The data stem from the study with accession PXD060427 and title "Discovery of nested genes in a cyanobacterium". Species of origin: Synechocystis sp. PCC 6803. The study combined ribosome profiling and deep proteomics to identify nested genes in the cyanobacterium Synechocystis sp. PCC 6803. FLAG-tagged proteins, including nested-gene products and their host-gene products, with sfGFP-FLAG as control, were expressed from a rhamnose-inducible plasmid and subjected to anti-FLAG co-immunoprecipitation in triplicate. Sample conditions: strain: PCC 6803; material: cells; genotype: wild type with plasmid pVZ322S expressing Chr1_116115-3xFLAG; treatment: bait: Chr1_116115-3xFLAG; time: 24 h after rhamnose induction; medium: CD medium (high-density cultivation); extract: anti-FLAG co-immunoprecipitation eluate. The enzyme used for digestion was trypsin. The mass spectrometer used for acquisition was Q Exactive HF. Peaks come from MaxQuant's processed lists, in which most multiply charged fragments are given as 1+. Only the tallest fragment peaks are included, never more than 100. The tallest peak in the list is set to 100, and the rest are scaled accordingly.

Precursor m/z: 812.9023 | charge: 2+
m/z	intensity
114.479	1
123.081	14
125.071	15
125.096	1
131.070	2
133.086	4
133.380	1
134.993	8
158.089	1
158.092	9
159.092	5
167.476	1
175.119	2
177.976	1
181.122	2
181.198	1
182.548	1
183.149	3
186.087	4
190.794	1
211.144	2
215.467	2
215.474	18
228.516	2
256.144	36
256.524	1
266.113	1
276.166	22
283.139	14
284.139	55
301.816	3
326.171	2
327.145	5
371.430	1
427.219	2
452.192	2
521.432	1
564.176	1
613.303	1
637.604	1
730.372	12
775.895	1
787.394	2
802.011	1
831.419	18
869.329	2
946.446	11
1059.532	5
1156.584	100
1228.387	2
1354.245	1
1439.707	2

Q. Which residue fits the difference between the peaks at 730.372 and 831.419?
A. The spacing comes out at 101.047. That corresponds to threonine (T), residue mass 101.048.

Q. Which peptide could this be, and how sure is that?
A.
* NAPWPLDTPIEDTR [confident, 99%]

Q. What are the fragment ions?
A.
158.09,a2
159.09,Imm-W
175.12,y1
183.15,PL-CO internal
186.09,b2
211.14,PL internal
256.14,PW-CO internal
266.11,b3-NH3
276.17,y2
283.14,b3
284.14,PW internal
326.17,PLD internal
427.22,PLDT internal
452.19,b4-NH3
730.37,y6
831.42,y7
946.45,y8
1059.53,y9
1156.58,y10
1439.71,y12

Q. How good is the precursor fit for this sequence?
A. Since the calculated m/z is 812.9019, the error works out to +0.5 ppm.

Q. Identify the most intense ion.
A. The ion observed at m/z 1156.584 is y10. It represents the last 10 residues (PLDTPIEDTR), charge 1+.